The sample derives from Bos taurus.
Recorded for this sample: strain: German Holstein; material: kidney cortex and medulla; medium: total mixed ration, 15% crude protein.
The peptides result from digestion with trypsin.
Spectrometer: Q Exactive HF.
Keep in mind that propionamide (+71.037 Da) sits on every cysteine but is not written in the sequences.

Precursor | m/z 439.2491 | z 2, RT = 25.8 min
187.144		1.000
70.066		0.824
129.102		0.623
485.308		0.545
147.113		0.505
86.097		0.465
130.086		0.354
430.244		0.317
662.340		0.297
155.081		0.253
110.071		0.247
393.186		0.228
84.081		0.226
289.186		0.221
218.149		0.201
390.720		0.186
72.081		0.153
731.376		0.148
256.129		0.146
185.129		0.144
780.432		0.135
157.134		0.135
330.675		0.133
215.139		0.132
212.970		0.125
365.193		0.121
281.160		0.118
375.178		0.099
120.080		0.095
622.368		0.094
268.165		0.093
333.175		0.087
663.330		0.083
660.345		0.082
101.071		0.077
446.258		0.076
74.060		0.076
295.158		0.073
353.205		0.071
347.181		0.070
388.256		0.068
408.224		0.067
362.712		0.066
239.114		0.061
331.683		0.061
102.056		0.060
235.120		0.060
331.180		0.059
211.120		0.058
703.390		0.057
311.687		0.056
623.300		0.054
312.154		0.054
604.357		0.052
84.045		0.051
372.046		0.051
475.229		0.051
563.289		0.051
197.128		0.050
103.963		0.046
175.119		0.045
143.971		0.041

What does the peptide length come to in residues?
It has 9 residues.

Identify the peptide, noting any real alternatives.
PGTHPVAAK [near certain, 99%]

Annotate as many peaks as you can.
70.066 P immonium
72.081 V immonium
74.060 T immonium
84.081 K-NH3 immonium
110.071 H immonium
129.102 y1-H2O+
130.086 y1-NH3+
147.113 y1+
155.081 b2+
197.128 int PV
211.120 int TH-CO
218.149 y2+
235.120 int HP
239.114 int TH
256.129 b3+
268.165 int PVA
289.186 y3+
295.158 b6++
311.687 y6++
330.675 b7++
353.205 y7-H2O++
365.193 a4+
375.178 b4-H2O+
388.256 y4+
390.720 y8++
393.186 b4+
430.244 precursor-H2O++
485.308 y5+
622.368 y6+
660.345 b7+
703.390 a8+
731.376 b8+
780.432 y8+

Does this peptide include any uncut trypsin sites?
Count: 0.